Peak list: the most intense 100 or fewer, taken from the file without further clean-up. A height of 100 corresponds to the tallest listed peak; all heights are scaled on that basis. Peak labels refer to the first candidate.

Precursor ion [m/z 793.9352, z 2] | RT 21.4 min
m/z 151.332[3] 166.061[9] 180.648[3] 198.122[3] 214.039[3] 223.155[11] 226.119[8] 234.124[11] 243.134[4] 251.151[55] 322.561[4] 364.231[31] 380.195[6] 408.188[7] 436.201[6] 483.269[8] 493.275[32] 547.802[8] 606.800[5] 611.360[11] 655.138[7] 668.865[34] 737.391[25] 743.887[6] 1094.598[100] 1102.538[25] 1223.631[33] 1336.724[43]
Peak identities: 483.269 is y4, 611.360 is y5 +K, 1094.598 is y9, 547.802 is y9^2, 1223.631 is y10 +E, 1336.724 is y11 +L, 668.865 is y11^2, 737.391 is y12^2 +H, 251.151 is b2 +LH, 364.231 is b3 +L, 493.275 is b4 +E, 223.155 is a2, 243.134 is internal LE, 380.195 is internal HLE
Putative peptide: LHLEPEKEKPNPR
Assignment confidence: 0.99
Modified residues: none; Molecular formula: C70H115N21O21; Monoisotopic mass: 1585.8576 Da; Mass error: -1.1 ppm; Cleavages seen: 6 of 12; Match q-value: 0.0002; Protein match: Phragmoplastin DRP1C (DRP1C, Q8LF21); Position in protein: 496-508

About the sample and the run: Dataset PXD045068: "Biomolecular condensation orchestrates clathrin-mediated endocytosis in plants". The sample is from Arabidopsis thaliana. The proteins had been digested by trypsin. Spectra were acquired on Q Exactive.